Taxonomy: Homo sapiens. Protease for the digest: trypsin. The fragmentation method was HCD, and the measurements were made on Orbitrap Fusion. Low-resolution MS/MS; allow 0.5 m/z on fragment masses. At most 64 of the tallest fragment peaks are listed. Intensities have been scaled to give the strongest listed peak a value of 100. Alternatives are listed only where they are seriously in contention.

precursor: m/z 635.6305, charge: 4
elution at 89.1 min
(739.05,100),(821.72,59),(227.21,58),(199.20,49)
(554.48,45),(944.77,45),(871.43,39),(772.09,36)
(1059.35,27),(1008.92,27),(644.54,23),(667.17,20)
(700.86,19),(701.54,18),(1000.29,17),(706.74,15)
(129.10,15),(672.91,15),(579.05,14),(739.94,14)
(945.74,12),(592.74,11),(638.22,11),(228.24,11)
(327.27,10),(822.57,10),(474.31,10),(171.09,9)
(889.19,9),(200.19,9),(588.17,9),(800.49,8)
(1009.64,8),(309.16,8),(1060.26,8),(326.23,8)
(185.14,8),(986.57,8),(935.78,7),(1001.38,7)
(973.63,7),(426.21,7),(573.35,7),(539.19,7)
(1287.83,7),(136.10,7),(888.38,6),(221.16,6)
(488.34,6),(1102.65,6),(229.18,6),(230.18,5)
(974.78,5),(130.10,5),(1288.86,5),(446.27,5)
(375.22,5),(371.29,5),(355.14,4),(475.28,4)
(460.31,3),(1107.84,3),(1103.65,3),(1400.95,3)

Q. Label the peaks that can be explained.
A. {"y9": 973.63, "y10": 1102.65, "y12": 1287.83, "y12(2+)": 644.54, "y13": 1400.95, "y13(2+)": 700.86, "y16(2+)": 821.72, "y17(2+)": 871.43, "y18(2+)": 944.77, "y19(2+)": 1008.92, "y19(3+)": 672.91, "y20(2+)": 1059.35, "y20(3+)": 706.74, "y21(2+)": 1107.84, "y21(3+)": 739.05, "y22(3+)": 772.09, "b2": 227.21, "b3": 326.23, "y1-H2O": 129.10, "y18-H2O(2+)": 935.78, "b10-NH3": 1009.64, "a2": 199.20, "y9 iso1": 974.78, "y10 iso1": 1103.65, "y12 iso1": 1288.86}

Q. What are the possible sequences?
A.
1. LLVPTQFVGAIIGKEGATIRNITK [0.99]

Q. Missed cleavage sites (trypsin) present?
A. Missed after K14 and R20; count 2.